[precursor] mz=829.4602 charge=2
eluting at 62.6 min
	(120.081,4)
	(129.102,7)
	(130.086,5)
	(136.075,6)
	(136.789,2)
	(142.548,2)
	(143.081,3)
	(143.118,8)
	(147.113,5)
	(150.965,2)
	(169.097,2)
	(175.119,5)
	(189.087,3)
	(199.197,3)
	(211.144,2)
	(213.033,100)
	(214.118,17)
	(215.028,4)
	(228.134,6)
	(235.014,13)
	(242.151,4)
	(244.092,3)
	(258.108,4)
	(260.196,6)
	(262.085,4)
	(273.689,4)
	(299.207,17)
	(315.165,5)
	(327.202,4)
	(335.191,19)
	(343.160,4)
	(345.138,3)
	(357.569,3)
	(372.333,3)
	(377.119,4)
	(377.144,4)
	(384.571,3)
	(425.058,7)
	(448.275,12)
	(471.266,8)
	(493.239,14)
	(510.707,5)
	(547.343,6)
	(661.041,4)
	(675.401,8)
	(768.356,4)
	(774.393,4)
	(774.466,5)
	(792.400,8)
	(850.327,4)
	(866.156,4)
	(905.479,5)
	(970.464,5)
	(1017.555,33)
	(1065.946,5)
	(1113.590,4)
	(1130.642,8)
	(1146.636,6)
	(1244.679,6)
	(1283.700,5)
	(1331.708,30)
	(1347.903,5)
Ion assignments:
  147.11 y1
  335.19 y3
  448.28 y4
  547.34 y5
  675.40 y6
  774.47 y7
  1017.56 y9
  1130.64 y10
  1244.68 y11
  1331.71 y12
  214.12 b3
  327.20 b4
  130.09 y1-NH3
  129.10 a2
  299.21 a4
  228.13 internal GGI
  315.17 internal ISN
  343.16 internal NEV
Ranking:
- VGGISNINEVQVLSTK | firm, 99%
Elemental formula: C71H124N20O25
Explained intensity: 39%
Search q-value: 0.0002
Protein's organism: Candidatus Thiodictyon

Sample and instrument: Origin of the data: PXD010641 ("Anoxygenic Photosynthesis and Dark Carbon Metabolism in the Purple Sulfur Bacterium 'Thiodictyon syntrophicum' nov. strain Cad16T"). The sample analysed here came from Candidatus Thiodictyon syntrophicum str. Cad16. Sample details: strain: Cad16T; genome: GCA_002813775.1; material: cells from in situ dialysis bag culture; medium: autotrophic Pfennig's medium II; setting: Lake Cadagno chemocline, in situ. Digest: trypsin. MS2 spectra: HCD, acquired on Q Exactive.